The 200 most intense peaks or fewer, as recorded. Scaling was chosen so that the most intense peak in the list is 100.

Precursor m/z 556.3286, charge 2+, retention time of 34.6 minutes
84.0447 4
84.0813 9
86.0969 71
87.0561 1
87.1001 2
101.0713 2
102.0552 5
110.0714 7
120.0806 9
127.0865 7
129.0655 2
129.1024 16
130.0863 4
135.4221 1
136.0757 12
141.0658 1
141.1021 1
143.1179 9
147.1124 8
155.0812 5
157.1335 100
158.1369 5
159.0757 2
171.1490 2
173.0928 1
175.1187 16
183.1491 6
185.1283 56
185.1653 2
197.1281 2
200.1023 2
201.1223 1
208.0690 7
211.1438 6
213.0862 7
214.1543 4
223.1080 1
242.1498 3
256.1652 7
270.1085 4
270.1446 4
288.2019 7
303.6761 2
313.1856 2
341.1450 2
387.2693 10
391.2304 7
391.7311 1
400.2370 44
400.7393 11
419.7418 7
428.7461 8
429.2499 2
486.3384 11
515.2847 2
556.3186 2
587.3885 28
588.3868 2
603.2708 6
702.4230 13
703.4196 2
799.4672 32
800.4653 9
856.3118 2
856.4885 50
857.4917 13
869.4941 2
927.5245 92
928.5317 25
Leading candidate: AIAGPDTVVLR [secure]
Monoisotopic mass: 1110.6397 Da; Precursor mass error: +2.6 ppm; Cleavages seen: 8 of 10; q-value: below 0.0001; Observed mass: 1110.643 Da
Assigned peaks: 86.0969 is immonium L/I | 87.1001 is immonium L/I 13C | 101.0713 is int(AG-CO) | 127.0865 is int(GP-CO) | 129.0655 is int(AG) | 155.0812 is int(GP) | 157.1335 is a2 | 158.1369 is a2 13C | 175.1187 is y1 | 185.1283 is b2 | 201.1223 is int(TV) | 213.0862 is int(PD) | 242.1498 is int(IAG) | 256.1652 is b3 | 270.1085 is int(GPD) | 288.2019 is y2 | 313.1856 is b4 | 341.1450 is int(AGPD) | 387.2693 is y3 | 391.2304 is y7-H2O++ | 391.7311 is y7-H2O++ 13C | 400.2370 is y7++ | 400.7393 is y7++ 13C | 419.7418 is y8-H2O++ | 428.7461 is y8++ | 429.2499 is y8++ 13C | 486.3384 is y4 | 587.3885 is y5 | 588.3868 is y5 13C | 799.4672 is y7 | 800.4653 is y7 13C | 856.4885 is y8 | 857.4917 is y8 13C | 927.5245 is y9 | 928.5317 is y9 13C

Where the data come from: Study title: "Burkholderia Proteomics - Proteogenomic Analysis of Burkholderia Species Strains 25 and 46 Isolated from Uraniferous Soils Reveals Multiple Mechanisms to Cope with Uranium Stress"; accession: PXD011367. The analysed material came from Burkholderia sp. H5.7(2011). The proteins were cleaved with trypsin. The data come from Q Exactive.